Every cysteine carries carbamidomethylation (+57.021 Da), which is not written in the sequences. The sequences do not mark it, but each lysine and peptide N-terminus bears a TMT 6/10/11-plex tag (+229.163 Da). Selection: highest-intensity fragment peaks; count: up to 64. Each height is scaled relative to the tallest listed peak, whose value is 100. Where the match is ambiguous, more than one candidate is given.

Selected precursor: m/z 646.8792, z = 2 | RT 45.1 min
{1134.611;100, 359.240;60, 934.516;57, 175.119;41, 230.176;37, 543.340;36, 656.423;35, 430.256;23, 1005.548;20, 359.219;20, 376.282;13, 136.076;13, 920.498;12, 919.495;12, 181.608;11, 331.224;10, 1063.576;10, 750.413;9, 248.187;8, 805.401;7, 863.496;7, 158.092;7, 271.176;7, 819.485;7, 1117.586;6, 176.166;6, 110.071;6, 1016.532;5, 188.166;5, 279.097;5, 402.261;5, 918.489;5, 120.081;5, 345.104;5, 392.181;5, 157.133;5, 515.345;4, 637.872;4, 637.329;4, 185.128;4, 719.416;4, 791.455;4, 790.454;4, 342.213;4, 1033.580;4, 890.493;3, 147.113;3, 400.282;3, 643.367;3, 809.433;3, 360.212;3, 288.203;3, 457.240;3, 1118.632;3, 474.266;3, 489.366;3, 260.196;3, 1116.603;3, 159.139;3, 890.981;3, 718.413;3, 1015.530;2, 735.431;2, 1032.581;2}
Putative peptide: EAILYDALR - secure
Mods: only the fixed ones
Molecular formula: C56[13C]4H98N13[15N]O17
Precursor error: +7.7 ppm
Share of listed intensity explained: 56%
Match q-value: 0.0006
Taxon: Escherichia coli
Order taken from the database: none
Annotation: 136.08 is Imm-Y, 157.13 is AI-CO internal, 158.09 is y1-NH3, 175.12 is y1, 185.13 is AI internal, 271.18 is y2-NH3, 279.10 is YD internal, 288.20 is y2, 331.22 is a1, 342.21 is y3-NH3, 359.22 is b1, 359.24 is y3, 392.18 is LYD internal, 402.26 is a2, 430.26 is b2, 457.24 is y4-NH3, 474.27 is y4, 515.35 is a3, 543.34 is b3, 637.33 is y5, 637.87 is precursor-H2O++, 656.42 is b4, 750.41 is y6, 819.49 is b5, 863.50 is y7, 934.52 is b6, 1005.55 is b7, 1118.63 is b8

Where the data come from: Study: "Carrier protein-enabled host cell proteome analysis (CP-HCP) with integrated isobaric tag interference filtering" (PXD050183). The sample derives from Escherichia coli. Conditions of this sample: strain: DH5-alpha; material: cell lysate digest; medium: LB broth. Cleavage enzyme: trypsin. MS2 spectra: HCD, acquired on Orbitrap Fusion.